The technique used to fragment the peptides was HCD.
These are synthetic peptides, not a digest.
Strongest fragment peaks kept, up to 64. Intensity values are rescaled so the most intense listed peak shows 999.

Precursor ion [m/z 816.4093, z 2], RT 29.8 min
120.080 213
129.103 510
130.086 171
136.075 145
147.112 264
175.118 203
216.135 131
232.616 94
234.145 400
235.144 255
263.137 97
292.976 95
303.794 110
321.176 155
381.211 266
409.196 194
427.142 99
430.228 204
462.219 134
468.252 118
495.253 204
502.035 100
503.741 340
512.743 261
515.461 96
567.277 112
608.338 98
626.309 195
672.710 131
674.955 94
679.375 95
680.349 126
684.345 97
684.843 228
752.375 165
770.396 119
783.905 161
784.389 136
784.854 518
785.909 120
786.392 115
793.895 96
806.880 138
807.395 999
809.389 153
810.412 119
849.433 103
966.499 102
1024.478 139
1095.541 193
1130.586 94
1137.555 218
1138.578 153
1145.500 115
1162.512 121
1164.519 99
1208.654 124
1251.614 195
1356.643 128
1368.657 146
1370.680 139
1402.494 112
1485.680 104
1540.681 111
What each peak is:
- 120.08: F immonium
- 129.10: y(1)-H2O
- 130.09: y(1)-NH3
- 147.11: y(1)
- 216.14: y(2)-H2O
- 234.15: y(2)
- 381.21: y(3)
- 409.20: b(3)
- 462.22: b(8)²⁺
- 495.25: y(4)
- 503.74: b(9)-H2O²⁺
- 512.74: b(9)²⁺
- 608.34: y(5)
- 626.31: b(11)²⁺
- 680.35: b(6)
- 807.40: parent-H2O²⁺
- 809.39: b(7)
- 1024.48: b(9)
- 1137.56: b(10)
- 1251.61: b(11)
- 1485.68: b(13)
Rank 1: RHDSALENTLNFSK
Est. probability: 99%
Other possibilities: none
PTMs: none
Calculated monoisotopic mass: 1630.8063 Da
Mass error: -1.4 ppm
Neutral mass: 1630.804 Da